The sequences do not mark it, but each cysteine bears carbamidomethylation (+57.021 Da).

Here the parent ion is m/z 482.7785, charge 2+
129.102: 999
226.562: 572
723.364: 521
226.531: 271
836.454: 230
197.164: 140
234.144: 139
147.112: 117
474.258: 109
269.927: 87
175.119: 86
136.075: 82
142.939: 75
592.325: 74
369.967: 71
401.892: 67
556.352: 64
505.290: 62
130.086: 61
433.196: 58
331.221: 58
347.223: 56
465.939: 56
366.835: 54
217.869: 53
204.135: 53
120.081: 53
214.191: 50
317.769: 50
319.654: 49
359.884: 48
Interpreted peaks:
129.102 → y1-H2O
130.086 → y1-NH3
147.112 → y1
214.191 → a2
234.144 → y2
347.223 → y3
474.258 → parent-NH3(2+)
505.290 → y5
592.325 → y6
723.364 → y7
836.454 → y8
First choice: KIMSSALSK [firm]
Modifications: none
Theoretical neutral mass: 963.5423 Da
Measured neutral mass: 963.542 Da

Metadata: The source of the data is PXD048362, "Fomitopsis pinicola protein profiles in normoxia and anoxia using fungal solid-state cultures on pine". Biological source: Fomitopsis pinicola. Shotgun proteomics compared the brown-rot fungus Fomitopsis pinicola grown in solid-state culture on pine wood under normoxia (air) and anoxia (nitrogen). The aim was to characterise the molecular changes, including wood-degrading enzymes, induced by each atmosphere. For digestion, trypsin was used. MS used: Orbitrap Exploris 480.